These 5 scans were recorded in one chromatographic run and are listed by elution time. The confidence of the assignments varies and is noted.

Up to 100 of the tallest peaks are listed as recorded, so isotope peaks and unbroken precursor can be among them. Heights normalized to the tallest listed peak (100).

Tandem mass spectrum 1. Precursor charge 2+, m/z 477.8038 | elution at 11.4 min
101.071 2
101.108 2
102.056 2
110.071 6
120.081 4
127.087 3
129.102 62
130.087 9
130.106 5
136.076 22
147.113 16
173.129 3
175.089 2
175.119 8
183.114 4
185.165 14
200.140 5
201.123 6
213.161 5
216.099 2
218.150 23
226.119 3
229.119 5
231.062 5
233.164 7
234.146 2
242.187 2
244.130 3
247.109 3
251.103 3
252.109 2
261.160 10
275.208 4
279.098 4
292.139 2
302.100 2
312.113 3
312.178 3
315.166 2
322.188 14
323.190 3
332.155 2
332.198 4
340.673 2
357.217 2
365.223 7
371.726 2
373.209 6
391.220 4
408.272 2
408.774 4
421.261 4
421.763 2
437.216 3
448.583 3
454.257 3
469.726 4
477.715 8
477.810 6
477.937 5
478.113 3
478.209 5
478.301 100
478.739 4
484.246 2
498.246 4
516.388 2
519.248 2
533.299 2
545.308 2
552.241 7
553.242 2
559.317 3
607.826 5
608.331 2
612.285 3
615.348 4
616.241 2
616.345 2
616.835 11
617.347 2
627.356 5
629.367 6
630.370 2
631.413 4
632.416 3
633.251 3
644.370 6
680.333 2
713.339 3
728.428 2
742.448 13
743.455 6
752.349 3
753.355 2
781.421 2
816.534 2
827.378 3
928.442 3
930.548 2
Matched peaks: 129.102: y1-18 | 147.113: y1 | 185.165: a2 | 742.448: y6 | 130.087: y1-17 | 373.209: y3 | 743.455: y6+i | 629.367: y5 | 130.106: y1-18+i | 213.161: b2 | 421.261: y7(2+) | 371.726: y6(2+) | 102.056: imm E | 101.108: imm K | 484.246: y4-17 | 421.763: y7(2+)+i | 101.071: imm Q | 630.370: y5+i
Proposed peptide: LVIKQPEK
Match confidence: likely
Observed mass: 953.593 Da
Probably mixed in: YDLNTNTNGEHR, charge 3, m/z 478.55; its peaks: 175.119: y1 | 279.098: b2 | 312.178: y2 | 498.246: y4 | 612.285: y5 | 713.339: y6 | 827.378: y7

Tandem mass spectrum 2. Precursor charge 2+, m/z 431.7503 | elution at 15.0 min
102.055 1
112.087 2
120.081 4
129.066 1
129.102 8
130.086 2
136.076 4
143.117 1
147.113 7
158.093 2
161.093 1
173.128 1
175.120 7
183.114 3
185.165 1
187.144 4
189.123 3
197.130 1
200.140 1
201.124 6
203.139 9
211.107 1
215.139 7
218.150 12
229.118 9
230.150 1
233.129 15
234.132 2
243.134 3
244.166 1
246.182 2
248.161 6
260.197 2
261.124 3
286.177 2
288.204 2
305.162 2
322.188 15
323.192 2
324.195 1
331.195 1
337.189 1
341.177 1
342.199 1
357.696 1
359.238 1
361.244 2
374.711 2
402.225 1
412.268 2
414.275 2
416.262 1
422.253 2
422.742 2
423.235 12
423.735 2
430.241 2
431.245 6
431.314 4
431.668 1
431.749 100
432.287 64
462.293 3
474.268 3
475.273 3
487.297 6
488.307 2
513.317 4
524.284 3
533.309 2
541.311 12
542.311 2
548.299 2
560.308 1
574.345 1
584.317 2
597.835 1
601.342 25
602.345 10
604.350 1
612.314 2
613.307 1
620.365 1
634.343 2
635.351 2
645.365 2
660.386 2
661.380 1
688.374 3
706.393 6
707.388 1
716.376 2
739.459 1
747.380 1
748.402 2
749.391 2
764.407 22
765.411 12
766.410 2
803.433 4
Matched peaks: 431.749: precursor(2+) | 322.188: y2 | 423.235: precursor-17(2+) | 541.311: b5 | 175.120: y1 | 706.393: y6 | 120.081: imm F | 513.317: a5 | 524.284: b5-17 | 688.374: b6 | 423.735: precursor-17(2+)+i | 158.093: y1-17 | 422.742: precursor-18(2+) | 412.268: b4 | 660.386: a6 | 635.351: y5 | 542.311: b5+i | 305.162: y2-17 | 323.192: y2+i | 112.087: imm R-17 | 102.055: imm E
Proposed peptide: RALAEFR
Match confidence: likely
Observed mass: 861.486 Da

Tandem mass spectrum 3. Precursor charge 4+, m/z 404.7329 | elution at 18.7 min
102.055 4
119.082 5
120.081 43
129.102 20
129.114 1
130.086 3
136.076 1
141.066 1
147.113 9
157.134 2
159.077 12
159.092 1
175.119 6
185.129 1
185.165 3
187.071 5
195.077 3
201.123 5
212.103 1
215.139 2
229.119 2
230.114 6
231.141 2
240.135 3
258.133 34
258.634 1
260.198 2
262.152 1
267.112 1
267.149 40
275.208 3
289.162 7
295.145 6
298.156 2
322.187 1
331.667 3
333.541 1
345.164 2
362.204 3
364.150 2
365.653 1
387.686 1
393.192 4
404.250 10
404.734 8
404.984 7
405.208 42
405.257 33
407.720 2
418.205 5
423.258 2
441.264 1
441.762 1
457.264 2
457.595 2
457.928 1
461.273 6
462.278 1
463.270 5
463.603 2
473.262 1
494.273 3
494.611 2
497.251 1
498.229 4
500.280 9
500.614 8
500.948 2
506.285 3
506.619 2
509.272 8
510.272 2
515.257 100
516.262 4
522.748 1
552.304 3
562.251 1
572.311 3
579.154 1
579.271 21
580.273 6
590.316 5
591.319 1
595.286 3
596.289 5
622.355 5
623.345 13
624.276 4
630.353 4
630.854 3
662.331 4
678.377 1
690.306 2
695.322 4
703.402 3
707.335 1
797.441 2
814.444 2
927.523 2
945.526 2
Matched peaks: 515.257: b5 | 129.102: y1-18 | 147.113: y1 | 622.355: y11(2+) | 102.055: imm E | 498.229: b5-17 | 516.262: b5+i | 703.402: y6 | 130.086: y1-17 | 497.251: b5-18 | 129.114: imm R
Proposed peptide: LMQAAERIRSDVVK
Match confidence: long shot
Observed mass: 1614.902 Da

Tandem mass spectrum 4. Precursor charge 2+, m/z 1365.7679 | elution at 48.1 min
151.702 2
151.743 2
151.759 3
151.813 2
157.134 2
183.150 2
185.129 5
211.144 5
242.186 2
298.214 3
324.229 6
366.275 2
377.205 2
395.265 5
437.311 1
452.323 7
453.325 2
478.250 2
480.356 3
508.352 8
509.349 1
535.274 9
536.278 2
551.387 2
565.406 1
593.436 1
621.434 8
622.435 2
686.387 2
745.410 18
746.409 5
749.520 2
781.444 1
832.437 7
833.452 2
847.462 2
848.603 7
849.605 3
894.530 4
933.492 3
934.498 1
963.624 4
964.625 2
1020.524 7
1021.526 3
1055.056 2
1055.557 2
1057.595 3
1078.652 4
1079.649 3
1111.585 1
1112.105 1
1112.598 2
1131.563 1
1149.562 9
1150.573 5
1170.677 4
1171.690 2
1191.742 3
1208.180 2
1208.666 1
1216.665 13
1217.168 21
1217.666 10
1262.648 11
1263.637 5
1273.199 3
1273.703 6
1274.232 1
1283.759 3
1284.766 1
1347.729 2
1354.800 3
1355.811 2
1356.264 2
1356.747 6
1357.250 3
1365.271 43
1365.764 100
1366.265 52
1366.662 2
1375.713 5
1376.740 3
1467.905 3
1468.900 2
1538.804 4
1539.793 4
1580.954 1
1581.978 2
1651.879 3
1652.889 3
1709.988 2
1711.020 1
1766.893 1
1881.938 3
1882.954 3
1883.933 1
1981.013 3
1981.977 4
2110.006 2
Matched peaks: no ion series assigned
Proposed peptide: unassigned
Observed mass: 2729.521 Da

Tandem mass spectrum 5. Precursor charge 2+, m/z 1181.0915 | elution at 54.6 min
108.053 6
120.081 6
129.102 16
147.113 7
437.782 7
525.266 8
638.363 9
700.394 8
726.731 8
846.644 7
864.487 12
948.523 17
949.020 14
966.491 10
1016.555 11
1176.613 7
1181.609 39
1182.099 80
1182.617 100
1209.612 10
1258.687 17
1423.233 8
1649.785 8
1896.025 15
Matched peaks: no ion series assigned
Proposed peptide: no reliable match
Observed mass: 2360.168 Da

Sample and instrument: The study covers Cellulophaga lytica and Pseudosulfitobacter pseudonitzschiae. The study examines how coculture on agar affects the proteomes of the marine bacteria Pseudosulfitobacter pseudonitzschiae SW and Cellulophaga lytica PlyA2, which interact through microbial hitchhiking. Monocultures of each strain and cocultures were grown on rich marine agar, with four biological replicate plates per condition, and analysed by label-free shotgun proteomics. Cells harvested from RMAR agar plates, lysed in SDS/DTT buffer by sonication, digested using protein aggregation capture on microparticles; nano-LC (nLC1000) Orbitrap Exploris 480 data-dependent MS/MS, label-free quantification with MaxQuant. Recorded for this sample: material: cells from agar colonies; medium: RMAR agar (1.2% agar). Proteins were digested with trypsin. The fragmentation method was HCD, and the measurements were made on Orbitrap Exploris 480.